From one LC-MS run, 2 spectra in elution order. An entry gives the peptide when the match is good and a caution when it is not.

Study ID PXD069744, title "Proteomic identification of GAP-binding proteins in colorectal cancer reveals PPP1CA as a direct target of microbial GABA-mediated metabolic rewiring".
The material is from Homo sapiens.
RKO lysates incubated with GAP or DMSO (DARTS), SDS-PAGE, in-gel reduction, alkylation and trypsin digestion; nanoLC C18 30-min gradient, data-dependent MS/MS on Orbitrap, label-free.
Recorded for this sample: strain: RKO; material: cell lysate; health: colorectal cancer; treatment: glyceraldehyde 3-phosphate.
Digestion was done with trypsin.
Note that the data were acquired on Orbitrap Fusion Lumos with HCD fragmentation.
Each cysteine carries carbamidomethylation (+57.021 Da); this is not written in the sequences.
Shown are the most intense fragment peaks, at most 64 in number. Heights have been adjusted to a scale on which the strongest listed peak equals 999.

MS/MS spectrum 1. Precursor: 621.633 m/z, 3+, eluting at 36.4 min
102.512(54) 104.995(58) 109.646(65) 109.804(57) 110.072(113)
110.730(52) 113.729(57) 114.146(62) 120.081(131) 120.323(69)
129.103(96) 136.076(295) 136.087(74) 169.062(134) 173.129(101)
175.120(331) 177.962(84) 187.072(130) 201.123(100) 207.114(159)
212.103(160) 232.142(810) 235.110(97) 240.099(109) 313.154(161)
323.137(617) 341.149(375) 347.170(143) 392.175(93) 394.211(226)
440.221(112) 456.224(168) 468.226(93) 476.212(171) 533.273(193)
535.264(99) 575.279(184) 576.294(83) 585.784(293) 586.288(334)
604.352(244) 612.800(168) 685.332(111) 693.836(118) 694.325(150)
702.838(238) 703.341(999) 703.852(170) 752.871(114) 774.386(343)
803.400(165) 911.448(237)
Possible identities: no confident match

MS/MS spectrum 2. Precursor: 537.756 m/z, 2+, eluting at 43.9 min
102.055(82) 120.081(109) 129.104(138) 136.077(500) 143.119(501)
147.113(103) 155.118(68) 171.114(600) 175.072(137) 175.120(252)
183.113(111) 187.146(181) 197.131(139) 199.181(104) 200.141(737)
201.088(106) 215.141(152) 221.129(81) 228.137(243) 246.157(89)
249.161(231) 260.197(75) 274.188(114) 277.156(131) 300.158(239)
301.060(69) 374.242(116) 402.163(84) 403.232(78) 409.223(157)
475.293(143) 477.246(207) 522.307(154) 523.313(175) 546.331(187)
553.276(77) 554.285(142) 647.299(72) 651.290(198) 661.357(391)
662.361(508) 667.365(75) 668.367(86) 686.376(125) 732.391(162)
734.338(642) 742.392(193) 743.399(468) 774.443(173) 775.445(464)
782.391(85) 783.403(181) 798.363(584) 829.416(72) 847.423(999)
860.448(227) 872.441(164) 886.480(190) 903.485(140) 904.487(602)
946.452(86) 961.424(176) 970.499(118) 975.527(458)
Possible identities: unassigned